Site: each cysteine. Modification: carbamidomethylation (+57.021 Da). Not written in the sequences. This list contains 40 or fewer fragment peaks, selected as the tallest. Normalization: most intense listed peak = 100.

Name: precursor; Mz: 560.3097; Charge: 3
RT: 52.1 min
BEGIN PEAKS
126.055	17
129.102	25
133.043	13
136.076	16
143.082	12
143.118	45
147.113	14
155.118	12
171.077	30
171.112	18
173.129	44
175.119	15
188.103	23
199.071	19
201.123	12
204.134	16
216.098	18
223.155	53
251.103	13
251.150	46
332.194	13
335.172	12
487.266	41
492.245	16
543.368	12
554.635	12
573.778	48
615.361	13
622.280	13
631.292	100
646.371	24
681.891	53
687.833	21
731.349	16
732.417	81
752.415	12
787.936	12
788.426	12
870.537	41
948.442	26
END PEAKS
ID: NTTAVRPHCVAAILR (very likely)
Modified residues: only the fixed ones; Theoretical neutral mass: 1677.9097 Da; Precursor error: -1.4 ppm; Backbone bonds with an ion: 4 of 14; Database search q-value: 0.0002; Organism: Nematostella vectensis
Fragment ions: y13++ (732.417), y12++ (681.891), y11++ (646.371), a2 (188.103), b2-NH3 (199.071), b2 (216.098), y1 (175.119), immonium C(cam) (133.043), precursor-NH3+++ (554.635)

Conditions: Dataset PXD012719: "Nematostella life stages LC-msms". The sample derives from Nematostella vectensis. The protease here was trypsin. Spectra from Q Exactive, fragmentation method HCD.